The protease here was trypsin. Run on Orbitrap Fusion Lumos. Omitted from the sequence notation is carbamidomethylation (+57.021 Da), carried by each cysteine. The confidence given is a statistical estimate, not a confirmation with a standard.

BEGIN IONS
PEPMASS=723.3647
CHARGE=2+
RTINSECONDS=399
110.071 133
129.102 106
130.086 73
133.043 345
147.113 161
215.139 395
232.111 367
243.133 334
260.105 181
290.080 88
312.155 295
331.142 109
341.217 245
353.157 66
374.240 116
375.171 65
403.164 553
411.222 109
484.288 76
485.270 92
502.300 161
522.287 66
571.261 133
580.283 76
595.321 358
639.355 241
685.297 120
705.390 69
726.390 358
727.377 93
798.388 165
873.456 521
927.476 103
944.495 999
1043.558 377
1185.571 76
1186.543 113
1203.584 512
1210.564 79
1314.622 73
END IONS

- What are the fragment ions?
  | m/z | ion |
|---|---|
| 147.113 | y1+ |
| 374.240 | y3+ |
| 502.300 | y4+ |
| 639.355 | y5+ |
| 726.390 | y6+ |
| 873.456 | y7+ |
| 944.495 | y8+ |
| 1043.558 | y9+ |
| 522.287 | y9++ |
| 1203.584 | y10+ |
| 243.133 | b2+ |
| 403.164 | b3+ |
| 1186.543 | b10+ |
| 129.102 | y1-H2O+ |
| 130.086 | y1-NH3+ |
| 484.288 | y4-H2O+ |
| 485.270 | y4-NH3+ |
| 927.476 | y8-NH3+ |
| 1185.571 | y10-H2O+ |
| 1314.622 | y11-H2O+ |
| 215.139 | a2+ |
| 375.171 | a3+ |
| 232.111 | CV-CO internal |
| 260.105 | CV internal |
| 290.080 | EC internal |
| 331.142 | CVA internal |
| 353.157 | SHQ internal |
| 110.071 | imm. H |
| 133.043 | imm. C(cam) |

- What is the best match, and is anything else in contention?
    LECVAFSHQNLK (almost certain, 99%)

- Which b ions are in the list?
  b2, b3 and b10.